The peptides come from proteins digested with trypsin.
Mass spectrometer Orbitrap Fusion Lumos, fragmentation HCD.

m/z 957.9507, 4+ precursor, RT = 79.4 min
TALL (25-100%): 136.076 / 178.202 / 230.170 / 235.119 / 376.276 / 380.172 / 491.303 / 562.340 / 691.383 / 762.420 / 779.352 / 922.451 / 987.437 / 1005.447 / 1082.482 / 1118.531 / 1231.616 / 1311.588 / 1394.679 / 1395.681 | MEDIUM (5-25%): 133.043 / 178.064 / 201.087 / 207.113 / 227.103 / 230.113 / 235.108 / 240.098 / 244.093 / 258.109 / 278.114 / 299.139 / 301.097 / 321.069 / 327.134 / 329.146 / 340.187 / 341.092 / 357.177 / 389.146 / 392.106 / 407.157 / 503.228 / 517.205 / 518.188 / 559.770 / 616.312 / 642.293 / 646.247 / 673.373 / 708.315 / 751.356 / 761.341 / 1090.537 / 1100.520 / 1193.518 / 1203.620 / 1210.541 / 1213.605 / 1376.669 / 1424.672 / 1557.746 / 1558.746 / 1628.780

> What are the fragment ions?
562.340 y(3)
376.276 y(1)
136.076 imm Y
1005.447 b(8)
1118.531 b(9)
691.383 y(4)
491.303 y(2)
779.352 b(6)
1231.616 b(10)
762.420 y(5)
1082.482 y(7)
922.451 y(6)
1311.588 y(9)
1395.681 b(11) isotope
235.119 b(2)
230.170 whole tag
1394.679 b(11)
380.172 b(3)-H2O
987.437 b(8)-H2O
1100.520 b(9)-H2O
761.341 b(6)-H2O
1213.605 b(10)-H2O
227.103 internal PE
407.157 internal YNE
1424.672 y(10)
559.770 b(9)²⁺
1210.541 y(8)
244.093 internal NE
340.187 internal PEL
299.139 internal YY-CO
201.087 internal AE
278.114 internal YN
230.113 internal TQ
357.177 internal NEI
673.373 y(4)-H2O
708.315 b(5)
616.312 b(10)²⁺
1376.669 b(11)-H2O
1193.518 y(8)-NH3
1558.746 b(12) isotope
751.356 a(6)
642.293 internal PYFYA
240.098 internal EQ-H2O
1557.746 b(12)
133.043 imm C(cam)
327.134 internal YY
329.146 internal AEQ
321.069 internal C(cam)C(cam)
207.113 internal YA-CO
235.108 internal YA
1090.537 a(9)
503.228 b(8)²⁺
389.146 internal YNE-H2O
1628.780 b(13)
392.106 internal C(cam)C(cam)A
258.109 internal EQ
1203.620 a(10)

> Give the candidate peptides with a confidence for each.
HPYFYAPELLYYAEQYNEILTQC(cam)C(cam)AEADK(tmt) (99%)